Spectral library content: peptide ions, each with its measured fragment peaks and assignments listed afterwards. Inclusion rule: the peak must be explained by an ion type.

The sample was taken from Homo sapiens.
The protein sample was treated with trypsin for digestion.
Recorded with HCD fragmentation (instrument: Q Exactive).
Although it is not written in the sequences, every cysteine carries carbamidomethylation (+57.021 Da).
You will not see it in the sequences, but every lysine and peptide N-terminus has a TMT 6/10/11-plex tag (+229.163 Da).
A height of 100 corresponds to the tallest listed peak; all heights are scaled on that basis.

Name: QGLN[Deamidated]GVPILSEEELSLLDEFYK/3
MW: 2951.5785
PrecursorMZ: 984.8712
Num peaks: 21
102.055 15 Imm-E
120.081 40 Imm-F
136.076 12 Imm-Y
183.150 12 internal-PI-CO
211.145 13 internal-PI
217.082 13 internal-SE
230.171 97 tag ion
259.092 15 internal-EE
376.276 100 y1
528.336 13 b3
539.340 40 y2
643.362 28 b4
686.409 28 y3
700.390 34 b5
799.455 97 b6
815.454 22 y4
930.477 41 y5
1009.593 39 b8
1043.567 25 y6
1122.679 25 b9
1243.675 13 y8
Probability: 0.99